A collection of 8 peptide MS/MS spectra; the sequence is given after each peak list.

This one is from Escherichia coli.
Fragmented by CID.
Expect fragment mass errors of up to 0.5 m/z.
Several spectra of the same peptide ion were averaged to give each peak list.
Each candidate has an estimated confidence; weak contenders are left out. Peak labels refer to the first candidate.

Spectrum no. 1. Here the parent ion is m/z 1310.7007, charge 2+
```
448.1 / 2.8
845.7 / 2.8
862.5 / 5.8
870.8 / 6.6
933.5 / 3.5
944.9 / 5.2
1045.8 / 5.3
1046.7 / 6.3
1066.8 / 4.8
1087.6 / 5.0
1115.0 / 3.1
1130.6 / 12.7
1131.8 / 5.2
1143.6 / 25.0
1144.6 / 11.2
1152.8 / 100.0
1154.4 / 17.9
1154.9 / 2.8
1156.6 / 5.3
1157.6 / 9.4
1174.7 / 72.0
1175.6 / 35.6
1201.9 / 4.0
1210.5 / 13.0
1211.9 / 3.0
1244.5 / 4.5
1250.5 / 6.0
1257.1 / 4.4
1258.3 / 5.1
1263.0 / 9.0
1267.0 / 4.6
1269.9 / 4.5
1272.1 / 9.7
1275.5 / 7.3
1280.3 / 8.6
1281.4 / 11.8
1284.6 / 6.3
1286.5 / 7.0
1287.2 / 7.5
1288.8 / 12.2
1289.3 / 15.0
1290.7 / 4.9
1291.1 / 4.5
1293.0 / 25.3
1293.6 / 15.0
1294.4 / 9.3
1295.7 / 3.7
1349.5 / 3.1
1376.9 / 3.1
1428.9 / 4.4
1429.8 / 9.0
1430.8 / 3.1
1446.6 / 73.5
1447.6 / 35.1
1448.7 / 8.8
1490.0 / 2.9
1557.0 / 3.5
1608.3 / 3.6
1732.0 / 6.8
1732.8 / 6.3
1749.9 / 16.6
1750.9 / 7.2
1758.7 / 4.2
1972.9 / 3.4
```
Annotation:
ion	m/z
y4	448.1
y8	862.5
y9 +A	933.5
y10 +L	1046.7
y11 +K	1174.7
y16	1749.9
y19²⁺ +ALR	1045.8
y21²⁺ +IT	1152.8
y22²⁺ +D	1210.5
b11	1244.5
b13 +SD	1446.6
b16 +KLA	1758.7
b18 +TL	1972.9
y11-H2O	1156.6
y11-NH3	1157.6
y16-H2O	1732.0
y21-H2O²⁺	1143.6
b13-NH3	1429.8
y11+i	1175.6
b13-NH3+i	1430.8
b13+i	1447.6
y16+i	1750.9
Plausible peptides:
1. SNDITALRPYLSDKLATLLSDASR - 99%
Mods: none | Molecular formula: C113H190N32O39 | Theoretical neutral mass: 2619.3868 Da | Source protein: Uncharacterized lipoprotein YbjP (ybjP, P75818) | Order not shown by the fragments: S1-N2, I4-T5, A6-R8, P9-L11, S12-D13, T17-L18, L19-S20, D21-R24

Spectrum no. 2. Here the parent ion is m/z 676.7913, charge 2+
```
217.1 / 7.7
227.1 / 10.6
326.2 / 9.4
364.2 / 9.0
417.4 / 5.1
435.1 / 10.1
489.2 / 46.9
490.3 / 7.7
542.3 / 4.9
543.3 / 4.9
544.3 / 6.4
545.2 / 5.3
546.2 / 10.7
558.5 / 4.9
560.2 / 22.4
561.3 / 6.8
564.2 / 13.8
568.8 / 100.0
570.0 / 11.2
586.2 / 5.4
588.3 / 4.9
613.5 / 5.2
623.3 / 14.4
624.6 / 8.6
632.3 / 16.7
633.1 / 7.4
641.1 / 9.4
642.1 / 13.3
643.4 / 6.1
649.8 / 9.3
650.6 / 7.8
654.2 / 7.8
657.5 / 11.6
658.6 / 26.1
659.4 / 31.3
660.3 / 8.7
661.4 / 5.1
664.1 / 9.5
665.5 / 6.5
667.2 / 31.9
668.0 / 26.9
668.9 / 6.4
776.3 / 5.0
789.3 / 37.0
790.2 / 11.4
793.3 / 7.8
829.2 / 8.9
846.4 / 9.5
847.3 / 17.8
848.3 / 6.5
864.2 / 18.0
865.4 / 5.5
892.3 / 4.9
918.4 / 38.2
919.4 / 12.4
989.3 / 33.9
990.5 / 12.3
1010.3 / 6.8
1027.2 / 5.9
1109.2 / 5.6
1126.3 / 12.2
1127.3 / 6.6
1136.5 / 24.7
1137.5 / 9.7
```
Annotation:
ion	m/z
y2 +HA	227.1
y3 +V	326.2
y4 +Y	489.2
y5 +A	560.2
y7 +ND	789.3
y8 +E	918.4
y9 +A	989.3
y10 +F	1136.5
y10²⁺	568.8
b2 +SE	217.1
b3 +F	364.2
b4 +A	435.1
b5 +E	564.2
b7 +ND	793.3
b8 +A	864.2
b10 +YV	1126.3
b11²⁺ +H	632.3
y5-H2O	542.3
b5-H2O	546.2
b7-NH3	776.3
b8-NH3	847.3
b9-NH3	1010.3
y4+i	490.3
y5+i	561.3
y7+i	790.2
b8-NH3+i	848.3
y8+i	919.4
b10+i	1127.3
y10+i	1137.5
Plausible peptides:
1. SEFAENDAYVHA - 99%
Mods: none | Molecular formula: C59H81N15O22 | Theoretical neutral mass: 1351.5681 Da | Source protein: Dihydrolipoyllysine-residue acetyltransferase component of pyruvate dehydrogenase complex (aceF, P06959) | Order not shown by the fragments: S1-E2, N6-D7

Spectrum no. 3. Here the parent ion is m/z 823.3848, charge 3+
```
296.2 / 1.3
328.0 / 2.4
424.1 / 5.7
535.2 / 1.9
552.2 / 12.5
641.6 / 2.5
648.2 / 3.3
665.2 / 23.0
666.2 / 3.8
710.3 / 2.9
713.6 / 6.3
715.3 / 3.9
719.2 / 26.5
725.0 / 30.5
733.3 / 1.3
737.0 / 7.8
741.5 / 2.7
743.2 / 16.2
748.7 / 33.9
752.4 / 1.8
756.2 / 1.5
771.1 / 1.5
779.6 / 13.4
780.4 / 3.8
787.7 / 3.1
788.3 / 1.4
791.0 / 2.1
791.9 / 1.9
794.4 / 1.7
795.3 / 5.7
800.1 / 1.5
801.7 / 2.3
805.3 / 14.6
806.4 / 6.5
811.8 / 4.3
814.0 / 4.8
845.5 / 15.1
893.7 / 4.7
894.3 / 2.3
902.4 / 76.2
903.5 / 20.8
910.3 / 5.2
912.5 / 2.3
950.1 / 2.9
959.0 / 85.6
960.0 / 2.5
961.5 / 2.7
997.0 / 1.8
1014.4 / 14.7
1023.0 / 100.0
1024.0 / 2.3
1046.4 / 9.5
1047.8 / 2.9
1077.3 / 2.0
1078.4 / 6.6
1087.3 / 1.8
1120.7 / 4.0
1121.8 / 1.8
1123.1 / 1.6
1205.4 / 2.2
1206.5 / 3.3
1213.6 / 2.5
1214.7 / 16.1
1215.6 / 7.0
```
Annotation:
ion	m/z
y10²⁺	641.6
y11²⁺ +F	715.3
y12²⁺ +E	779.6
y13²⁺ +M	845.5
y14²⁺ +N	902.4
y15²⁺ +L	959.0
y16²⁺ +Q	1023.0
y17³⁺ +Q	725.0
y18³⁺ +A	748.7
b4	424.1
b5 +Q	552.2
b6 +L	665.2
b8 +NM	910.3
b6-NH3	648.2
y17-H2O³⁺ or y17-NH3³⁺	719.2
y16-NH3²⁺ or y16-H2O²⁺	1014.4
Plausible peptides:
1. Q(pyro)LAQQLNMEFYDSDQEIEKR - 90%
Mods: cyclisation to pyroglutamate on Q1 | Molecular formula: C106H162N28O38S | Theoretical neutral mass: 2467.1326 Da | Source protein: Shikimate kinase 1 (aroK, P0A6D7) | Order not shown by the fragments: Q1-L2, Y11-R20

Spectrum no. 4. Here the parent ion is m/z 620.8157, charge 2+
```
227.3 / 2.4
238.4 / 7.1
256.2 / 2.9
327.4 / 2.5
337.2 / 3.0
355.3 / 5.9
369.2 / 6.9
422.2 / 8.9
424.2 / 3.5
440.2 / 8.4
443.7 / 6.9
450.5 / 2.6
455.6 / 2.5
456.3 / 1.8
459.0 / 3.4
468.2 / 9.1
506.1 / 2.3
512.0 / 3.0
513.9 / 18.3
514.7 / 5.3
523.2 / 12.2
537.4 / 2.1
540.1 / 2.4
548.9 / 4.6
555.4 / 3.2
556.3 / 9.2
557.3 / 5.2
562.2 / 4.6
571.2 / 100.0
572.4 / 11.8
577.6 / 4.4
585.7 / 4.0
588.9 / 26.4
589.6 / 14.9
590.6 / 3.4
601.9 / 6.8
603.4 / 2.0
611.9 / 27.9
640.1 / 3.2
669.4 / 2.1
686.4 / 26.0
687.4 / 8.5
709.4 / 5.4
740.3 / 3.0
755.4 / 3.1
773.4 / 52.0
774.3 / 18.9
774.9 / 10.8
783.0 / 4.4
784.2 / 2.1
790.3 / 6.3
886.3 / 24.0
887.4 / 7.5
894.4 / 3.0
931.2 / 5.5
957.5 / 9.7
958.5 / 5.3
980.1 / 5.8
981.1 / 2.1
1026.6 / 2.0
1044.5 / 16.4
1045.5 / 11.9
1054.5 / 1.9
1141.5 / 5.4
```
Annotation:
ion	m/z
y3 +M(ox)QK	422.2
y4 +T	523.2
y5 +Y	686.4
y6 +S	773.4
y7 +L	886.3
y7²⁺	443.7
y8 +A	957.5
y9 +S	1044.5
y10 +P	1141.5
y10²⁺	571.2
b4	355.3
b5 +L	468.2
b6 +S	555.4
y6-H2O	755.4
y9-H2O	1026.6
y9-H2O²⁺	513.9
b4-H2O	337.2
b6-H2O	537.4
a3	256.2
a5	440.2
p-H2O²⁺	611.9
y5+i	687.4
y6+i	774.3
y7+i	887.4
y8+i	958.5
y9+i	1045.5
Plausible peptides:
1. VPSALSYTM(ox)QK - 99%
Mods: oxidation on M9 | Molecular formula: C54H89N13O18S | Theoretical neutral mass: 1239.6169 Da | Source protein: Probable HTH-type transcriptional regulator YhaJ (yhaJ, P67660) | Order not shown by the fragments: M9-K11

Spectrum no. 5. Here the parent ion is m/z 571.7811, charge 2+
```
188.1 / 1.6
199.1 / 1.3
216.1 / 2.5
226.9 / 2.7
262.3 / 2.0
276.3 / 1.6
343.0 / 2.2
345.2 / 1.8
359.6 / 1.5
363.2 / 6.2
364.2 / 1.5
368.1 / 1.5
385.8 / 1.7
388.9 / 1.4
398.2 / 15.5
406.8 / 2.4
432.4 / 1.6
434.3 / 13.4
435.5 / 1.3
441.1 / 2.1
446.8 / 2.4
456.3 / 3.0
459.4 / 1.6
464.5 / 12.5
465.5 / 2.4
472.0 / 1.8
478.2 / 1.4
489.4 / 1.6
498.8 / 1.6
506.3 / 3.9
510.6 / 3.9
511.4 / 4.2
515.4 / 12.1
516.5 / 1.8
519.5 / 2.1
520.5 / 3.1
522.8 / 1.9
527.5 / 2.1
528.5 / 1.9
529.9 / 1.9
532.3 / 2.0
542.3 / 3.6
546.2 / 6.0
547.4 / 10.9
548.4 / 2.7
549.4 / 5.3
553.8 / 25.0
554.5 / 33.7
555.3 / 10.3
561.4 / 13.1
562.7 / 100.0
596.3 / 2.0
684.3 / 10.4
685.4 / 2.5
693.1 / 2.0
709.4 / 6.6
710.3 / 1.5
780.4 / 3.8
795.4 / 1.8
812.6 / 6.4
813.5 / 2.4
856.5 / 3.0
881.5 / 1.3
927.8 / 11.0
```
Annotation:
ion	m/z
y2 +SR	262.3
y3 +T	363.2
y4 +A	434.3
y5 +L	547.4
y6 +H	684.3
y7 +Q	812.6
y7²⁺	406.8
y8²⁺ +D	464.5
b2 +NT	216.1
b6	709.4
b7 +A	780.4
p-H2O²⁺	562.7
y3+i	364.2
y5+i	548.4
y6+i	685.4
b6+i	710.3
y7+i	813.5
Plausible peptides:
1. NTDQHLATSR - 99%
Mods: none | Molecular formula: C45H75N17O18 | Theoretical neutral mass: 1141.5476 Da | Source protein: Type I restriction enzyme EcoKI methylase subunit (hsdM, P08957) | Order not shown by the fragments: N1-T2, S9-R10

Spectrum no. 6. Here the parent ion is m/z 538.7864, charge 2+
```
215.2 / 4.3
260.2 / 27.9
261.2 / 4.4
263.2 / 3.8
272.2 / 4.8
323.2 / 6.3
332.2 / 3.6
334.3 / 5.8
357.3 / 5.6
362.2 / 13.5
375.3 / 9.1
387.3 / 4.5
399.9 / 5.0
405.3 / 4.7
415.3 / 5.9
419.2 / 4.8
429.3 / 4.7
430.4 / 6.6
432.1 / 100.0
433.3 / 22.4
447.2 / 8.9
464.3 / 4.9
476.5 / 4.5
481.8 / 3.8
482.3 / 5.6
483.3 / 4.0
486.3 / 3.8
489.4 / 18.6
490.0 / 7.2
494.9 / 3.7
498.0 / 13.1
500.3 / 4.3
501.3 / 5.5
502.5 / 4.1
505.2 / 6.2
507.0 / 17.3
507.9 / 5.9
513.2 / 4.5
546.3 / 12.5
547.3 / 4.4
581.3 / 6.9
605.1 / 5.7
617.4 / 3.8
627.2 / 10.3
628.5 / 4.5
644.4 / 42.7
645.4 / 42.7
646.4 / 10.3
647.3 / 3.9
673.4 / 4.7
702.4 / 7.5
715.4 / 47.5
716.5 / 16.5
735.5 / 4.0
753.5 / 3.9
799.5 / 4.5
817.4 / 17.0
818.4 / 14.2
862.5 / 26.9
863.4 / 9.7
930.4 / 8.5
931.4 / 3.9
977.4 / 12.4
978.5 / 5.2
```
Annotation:
ion	m/z
y2 +IK	260.2
y3 +D	375.3
y6 +LVG	644.4
y7 +A	715.4
y8 +M(ox)	862.5
y9 +D	977.4
y9²⁺	489.4
b2 +VD	215.2
b3 +M(ox)	362.2
b5 +AL	546.3
b7 +VG	702.4
b8 +D	817.4
b9 +I	930.4
y3-H2O	357.3
a4	405.3
a6	617.4
y8²⁺ or y4	432.1
b5+i	547.3
y7+i	716.5
y8+i	863.4
b9+i	931.4
y9+i	978.5
Plausible peptides:
1. VDM(ox)ALVGDIK - 99%
Mods: oxidation on M3 | Molecular formula: C46H81N11O16S | Theoretical neutral mass: 1075.5583 Da | Source protein: Pyruvate dehydrogenase [ubiquinone] (poxB, P07003) | Order not shown by the fragments: V6-G7

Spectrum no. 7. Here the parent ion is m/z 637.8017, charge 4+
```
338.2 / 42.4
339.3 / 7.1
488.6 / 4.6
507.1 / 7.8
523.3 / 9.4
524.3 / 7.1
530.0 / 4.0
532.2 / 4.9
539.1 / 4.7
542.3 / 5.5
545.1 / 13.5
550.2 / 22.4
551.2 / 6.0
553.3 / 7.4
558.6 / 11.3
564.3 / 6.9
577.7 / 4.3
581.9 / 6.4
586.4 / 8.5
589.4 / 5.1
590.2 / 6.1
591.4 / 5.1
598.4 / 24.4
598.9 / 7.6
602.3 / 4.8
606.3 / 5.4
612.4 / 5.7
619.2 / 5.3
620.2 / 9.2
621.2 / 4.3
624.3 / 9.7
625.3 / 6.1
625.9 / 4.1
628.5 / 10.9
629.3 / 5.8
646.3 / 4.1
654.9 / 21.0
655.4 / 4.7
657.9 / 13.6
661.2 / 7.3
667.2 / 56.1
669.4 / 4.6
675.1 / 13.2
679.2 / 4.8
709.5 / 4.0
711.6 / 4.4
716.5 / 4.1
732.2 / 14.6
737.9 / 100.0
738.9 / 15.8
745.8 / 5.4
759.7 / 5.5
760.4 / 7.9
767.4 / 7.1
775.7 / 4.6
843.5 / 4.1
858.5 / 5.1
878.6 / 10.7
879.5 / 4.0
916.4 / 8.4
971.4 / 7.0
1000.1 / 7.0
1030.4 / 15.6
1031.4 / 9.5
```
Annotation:
ion	m/z
y2 +YR	338.2
y4 +PD	550.2
y5 +E	679.2
y10²⁺	598.4
y11²⁺ +L	654.9
y14³⁺ +NPL	545.1
y17³⁺ +FKD	675.1
b8	916.4
b9 +N	1030.4
b16²⁺	878.6
b17³⁺ +N	624.3
b18²⁺ +E	1000.1
b18³⁺	667.2
b20³⁺ +PD	737.9
y4-H2O	532.2
y4+i	551.2
b9+i	1031.4
Plausible peptides:
1. Q(pyro)IDGEFKDNPLLHAGHNEPDYR - 99%
Mods: cyclisation to pyroglutamate on Q1 | Molecular formula: C112H162N32O37 | Theoretical neutral mass: 2547.1779 Da | Source protein: Glycogen debranching enzyme (glgX, P15067) | Order not shown by the fragments: Q1-E5, F6-D8, P10-L11, H13-H16, P19-D20, Y21-R22

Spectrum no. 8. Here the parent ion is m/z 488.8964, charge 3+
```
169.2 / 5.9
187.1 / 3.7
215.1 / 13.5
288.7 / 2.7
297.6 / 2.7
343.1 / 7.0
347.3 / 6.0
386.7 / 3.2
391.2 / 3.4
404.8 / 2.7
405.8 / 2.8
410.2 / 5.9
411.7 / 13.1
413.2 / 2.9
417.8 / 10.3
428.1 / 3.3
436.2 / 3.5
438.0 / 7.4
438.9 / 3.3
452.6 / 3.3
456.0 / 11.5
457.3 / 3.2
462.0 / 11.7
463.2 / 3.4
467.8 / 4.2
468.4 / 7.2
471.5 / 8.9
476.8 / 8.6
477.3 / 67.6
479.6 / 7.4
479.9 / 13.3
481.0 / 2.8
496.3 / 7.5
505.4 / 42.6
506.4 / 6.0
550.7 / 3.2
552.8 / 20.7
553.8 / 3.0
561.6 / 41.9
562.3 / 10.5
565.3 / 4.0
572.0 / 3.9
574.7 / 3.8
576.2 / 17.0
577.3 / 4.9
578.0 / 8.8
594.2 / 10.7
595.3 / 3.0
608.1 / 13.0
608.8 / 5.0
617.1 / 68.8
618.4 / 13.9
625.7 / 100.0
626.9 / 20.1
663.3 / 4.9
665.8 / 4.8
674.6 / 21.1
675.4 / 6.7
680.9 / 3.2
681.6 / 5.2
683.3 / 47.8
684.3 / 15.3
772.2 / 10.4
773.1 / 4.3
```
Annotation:
ion	m/z
y4	479.9
y5 +N	594.2
y9²⁺	505.4
y10²⁺ +L	561.6
y11²⁺ +Q	625.7
y12²⁺ +D	683.3
b2 +VD	215.1
b3 +Q	343.1
b4 +L	456.0
b7 +SND	772.2
y5-H2O	576.2
y10-H2O²⁺	552.8
y4-H2O or y8²⁺	462.0
y4+i	481.0
y5-H2O+i	577.3
y5+i	595.3
b7+i	773.1
Plausible peptides:
1. VDQLSNDVNAM(ox)RS - 99%
Mods: oxidation on M11 | Molecular formula: C57H97N19O24S | Theoretical neutral mass: 1463.6675 Da | Source protein: Major outer membrane lipoprotein Lpp (lpp, P69776) | Order not shown by the fragments: S5-D7, A10-S13